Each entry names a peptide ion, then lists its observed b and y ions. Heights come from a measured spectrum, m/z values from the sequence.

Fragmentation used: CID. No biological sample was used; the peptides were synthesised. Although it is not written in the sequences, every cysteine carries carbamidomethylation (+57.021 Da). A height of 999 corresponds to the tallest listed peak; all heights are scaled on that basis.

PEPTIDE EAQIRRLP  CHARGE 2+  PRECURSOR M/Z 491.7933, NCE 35
201.087 Th / 26 [b2]
229.155 Th / 31 [y2]
271.182 Th / 24 [y4 2+]
299.669 Th / 11 [b5 2+]
327.724 Th / 28 [y5 2+]
329.146 Th / 38 [b3]
377.720 Th / 282 [b6 2+]
385.256 Th / 122 [y3]
391.753 Th / 67 [y6 2+]
427.272 Th / 999 [y7 2+]
434.262 Th / 209 [b7 2+]
541.357 Th / 17 [y4]
598.331 Th / 37 [b5]
654.441 Th / 14 [y5]
754.432 Th / 13 [b6]
782.500 Th / 31 [y6]
853.537 Th / 16 [y7]
867.516 Th / 4 [b7]

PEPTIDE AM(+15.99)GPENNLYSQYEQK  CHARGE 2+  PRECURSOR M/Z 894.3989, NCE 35
275.171 Th / 36 [y2]
276.101 Th / 13 [b3]
373.154 Th / 5 [b4]
404.214 Th / 68 [y3]
473.219 Th / 4 [y7 2+]
502.197 Th / 39 [b5]
567.277 Th / 344 [y4]
586.783 Th / 7 [y9 2+]
616.240 Th / 65 [b6]
643.804 Th / 7 [y10 2+]
695.336 Th / 188 [y5]
730.282 Th / 87 [b7]
756.852 Th / 204 [y12 2+]
782.368 Th / 922 [y6]
785.363 Th / 999 [y13 2+]
843.367 Th / 158 [b8]
858.880 Th / 76 [y14 2+]
945.431 Th / 721 [y7]
1006.430 Th / 209 [b9]
1058.515 Th / 309 [y8]
1093.462 Th / 42 [b10]
1172.558 Th / 280 [y9]
1221.521 Th / 108 [b11]
1286.601 Th / 187 [y10]
1384.584 Th / 95 [b12]
1415.644 Th / 22 [y11]
1512.697 Th / 49 [y12]
1513.626 Th / 129 [b13]
1569.718 Th / 153 [y13]
1641.685 Th / 55 [b14]

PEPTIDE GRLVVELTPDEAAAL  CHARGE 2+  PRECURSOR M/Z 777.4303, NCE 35
274.176 Th / 9 [y3]
327.214 Th / 5 [b3]
345.213 Th / 11 [y4]
384.242 Th / 1 [b7 2+]
426.282 Th / 30 [b4]
474.256 Th / 10 [y5]
483.293 Th / 1 [b9 2+]
525.351 Th / 85 [b5]
540.806 Th / 24 [b10 2+]
589.283 Th / 6 [y6]
640.846 Th / 79 [b12 2+]
654.393 Th / 86 [b6]
676.364 Th / 430 [b13 2+]
686.336 Th / 430 [y7]
711.883 Th / 999 [b14 2+]
748.920 Th / 16 [y14 2+]
767.477 Th / 212 [b7]
787.383 Th / 109 [y8]
868.525 Th / 491 [b8]
900.467 Th / 30 [y9]
965.578 Th / 5 [b9]
1029.510 Th / 64 [y10]
1080.605 Th / 35 [b10]
1128.578 Th / 24 [y11]
1209.647 Th / 45 [b11]
1227.647 Th / 3 [y12]
1280.684 Th / 61 [b12]
1340.731 Th / 5 [y13]
1351.722 Th / 59 [b13]
1422.759 Th / 6 [b14]

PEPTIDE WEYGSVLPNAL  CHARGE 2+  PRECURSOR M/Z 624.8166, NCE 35
203.139 Th / 15 [y2]
316.129 Th / 137 [b2]
317.182 Th / 45 [y3]
414.235 Th / 999 [y4]
479.193 Th / 81 [b3]
527.319 Th / 941 [y5]
536.214 Th / 75 [b4]
626.387 Th / 1 [y6]
713.419 Th / 15 [y7]
722.314 Th / 672 [b6]
770.441 Th / 67 [y8]
835.398 Th / 796 [b7]
932.451 Th / 13 [b8]
933.504 Th / 257 [y9]
1046.494 Th / 49 [b9]
1062.547 Th / 1 [y10]
1117.531 Th / 154 [b10]

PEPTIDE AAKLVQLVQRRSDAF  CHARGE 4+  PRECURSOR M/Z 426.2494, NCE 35
136.092 Th / 3 [b3 2+]
143.081 Th / 50 [b2]
166.086 Th / 58 [y1]
237.123 Th / 12 [y2]
242.168 Th / 30 [b5 2+]
251.133 Th / 33 [y6 3+]
271.176 Th / 15 [b3]
293.819 Th / 6 [y7 3+]
298.145 Th / 15 [y5 2+]
306.197 Th / 186 [b6 2+]
352.150 Th / 10 [y3]
362.739 Th / 33 [b7 2+]
364.537 Th / 26 [y9 3+]
369.905 Th / 16 [b10 3+]
384.261 Th / 73 [b4]
407.223 Th / 85 [y10 3+]
412.274 Th / 16 [b8 2+]
439.182 Th / 1 [y4]
440.225 Th / 96 [y7 2+]
440.246 Th / 96 [y11 3+]
450.949 Th / 4 [b12 3+]
476.303 Th / 1 [b9 2+]
477.940 Th / 12 [y12 3+]
483.329 Th / 119 [b5]
489.291 Th / 45 [b13 3+]
489.759 Th / 554 [y8 2+]
512.970 Th / 691 [b14 3+]
520.639 Th / 999 [y13 3+]
544.318 Th / 794 [y14 3+]
546.301 Th / 922 [y9 2+]
554.353 Th / 5 [b10 2+]
595.283 Th / 5 [y5]
610.331 Th / 401 [y10 2+]
611.388 Th / 105 [b6]
659.865 Th / 18 [y11 2+]
716.407 Th / 89 [y12 2+]
724.472 Th / 13 [b7]
733.434 Th / 1 [b13 2+]
751.385 Th / 1 [y6]
780.454 Th / 1 [y13 2+]

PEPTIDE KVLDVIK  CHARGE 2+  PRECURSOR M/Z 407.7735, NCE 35
147.113 Th / 147 [y1]
228.171 Th / 32 [b2]
237.650 Th / 1 [y4 2+]
260.197 Th / 43 [y2]
294.192 Th / 4 [y5 2+]
334.721 Th / 1 [b6 2+]
341.255 Th / 19 [b3]
359.265 Th / 373 [y3]
456.282 Th / 229 [b4]
474.292 Th / 77 [y4]
555.350 Th / 66 [b5]
587.376 Th / 815 [y5]
668.434 Th / 244 [b6]
686.445 Th / 999 [y6]

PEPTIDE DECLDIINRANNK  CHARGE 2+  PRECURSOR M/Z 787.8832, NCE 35
245.077 Th / 50 [b2]
261.156 Th / 91 [y2]
375.199 Th / 94 [y3]
405.107 Th / 419 [b3]
446.236 Th / 99 [y4]
471.778 Th / 91 [y8 2+]
518.192 Th / 102 [b4]
529.291 Th / 70 [y9 2+]
565.269 Th / 1 [b9 2+]
585.833 Th / 136 [y10 2+]
602.337 Th / 151 [y5]
633.218 Th / 444 [b5]
657.809 Th / 132 [b11 2+]
665.848 Th / 666 [y11 2+]
714.830 Th / 48 [b12 2+]
716.380 Th / 587 [y6]
730.370 Th / 999 [y12 2+]
746.303 Th / 285 [b6]
829.464 Th / 650 [y7]
859.387 Th / 122 [b7]
942.548 Th / 762 [y8]
973.430 Th / 19 [b8]
1057.575 Th / 495 [y9]
1129.531 Th / 190 [b9]
1170.659 Th / 128 [y10]
1200.568 Th / 247 [b10]
1314.611 Th / 274 [b11]
1330.690 Th / 36 [y11]
1428.654 Th / 123 [b12]

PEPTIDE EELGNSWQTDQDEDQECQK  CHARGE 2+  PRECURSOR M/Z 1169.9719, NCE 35
372.177 Th / 11 [b3]
429.198 Th / 7 [b4]
435.202 Th / 139 [y3]
543.241 Th / 31 [b5]
564.245 Th / 161 [y4]
590.233 Th / 6 [y9 2+]
630.273 Th / 36 [b6]
647.746 Th / 3 [y10 2+]
692.303 Th / 229 [y5]
762.299 Th / 34 [y12 2+]
807.330 Th / 355 [y6]
816.352 Th / 73 [b7]
855.339 Th / 57 [y13 2+]
898.855 Th / 33 [y14 2+]
936.373 Th / 287 [y7]
944.411 Th / 112 [b8]
955.877 Th / 69 [y15 2+]
984.387 Th / 388 [y16 2+]
1040.929 Th / 675 [y17 2+]
1045.458 Th / 73 [b9]
1051.400 Th / 445 [y8]
1105.451 Th / 32 [y18 2+]
1160.485 Th / 28 [b10]
1179.458 Th / 94 [y9]
1288.544 Th / 86 [b11]
1294.485 Th / 550 [y10]
1395.533 Th / 999 [y11]
1403.571 Th / 95 [b12]
1523.591 Th / 376 [y12]
1532.614 Th / 62 [b13]
1647.641 Th / 101 [b14]
1709.671 Th / 260 [y13]
1775.699 Th / 42 [b15]
1796.703 Th / 139 [y14]
1904.742 Th / 56 [b16]
1910.746 Th / 16 [y15]
1967.767 Th / 13 [y16]

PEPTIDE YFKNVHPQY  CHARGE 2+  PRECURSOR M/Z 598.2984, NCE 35
182.081 Th / 5 [y1]
272.629 Th / 7 [y4 2+]
277.142 Th / 2 [b4 2+]
310.140 Th / 29 [y2]
311.139 Th / 66 [b2]
322.164 Th / 1 [y5 2+]
326.676 Th / 1 [b5 2+]
379.185 Th / 3 [y6 2+]
395.206 Th / 6 [b6 2+]
407.193 Th / 732 [y3]
439.234 Th / 19 [b3]
443.233 Th / 251 [y7 2+]
443.732 Th / 251 [b7 2+]
507.761 Th / 413 [b8 2+]
516.767 Th / 270 [y8 2+]
544.251 Th / 114 [y4]
553.277 Th / 45 [b4]
643.320 Th / 52 [y5]
652.345 Th / 128 [b5]
757.363 Th / 281 [y6]
789.404 Th / 999 [b6]
885.458 Th / 374 [y7]
886.457 Th / 164 [b7]
1014.516 Th / 9 [b8]
1032.526 Th / 23 [y8]